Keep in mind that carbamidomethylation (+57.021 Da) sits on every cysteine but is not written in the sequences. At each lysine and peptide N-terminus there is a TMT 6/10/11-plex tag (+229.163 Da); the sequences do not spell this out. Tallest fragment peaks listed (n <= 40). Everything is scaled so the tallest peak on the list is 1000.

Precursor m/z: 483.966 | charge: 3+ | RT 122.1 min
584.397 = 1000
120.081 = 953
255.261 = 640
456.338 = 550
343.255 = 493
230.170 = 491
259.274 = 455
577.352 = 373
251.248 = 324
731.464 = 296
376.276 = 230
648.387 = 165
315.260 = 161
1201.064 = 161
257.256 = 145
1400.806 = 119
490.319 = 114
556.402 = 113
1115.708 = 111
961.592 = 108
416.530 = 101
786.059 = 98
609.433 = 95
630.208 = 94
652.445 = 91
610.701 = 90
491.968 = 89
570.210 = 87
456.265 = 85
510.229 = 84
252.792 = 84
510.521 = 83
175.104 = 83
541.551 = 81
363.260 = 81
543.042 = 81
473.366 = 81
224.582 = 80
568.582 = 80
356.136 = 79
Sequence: ILQFAASNK (0.99)
Mods: only the fixed ones; Molecular formula: C61[13C]8H114N14[15N]2O17; Calculated monoisotopic mass: 1448.8757 Da; Cleavages seen: 8 of 8; Protein: Ras GTPase-activating-like protein IQGAP1 (MGAL_10B071058, A0A8B6EJ05)
Assignments: y1 376.276, y2 490.319, y3 577.352, y4 648.387, b1 343.255, b2 456.338, b3 584.397, b4 731.464, a1 315.260, a3 556.402, F immonium 120.081, cleaved tag 230.170

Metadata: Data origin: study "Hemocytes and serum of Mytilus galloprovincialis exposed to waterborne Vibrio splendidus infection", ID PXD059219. Sample: Mytilus galloprovincialis. Mediterranean mussels were challenged with waterborne Vibrio splendidus for 24 hours and hemolymph proteomes were compared with unchallenged controls. Hemocytes and serum were analysed separately, each as a TMT 10-plex of 5 control and 5 infected pools, fractionated into 8 high-pH fractions. The digest was prepared with trypsin. Instrument: LTQ Orbitrap Elite.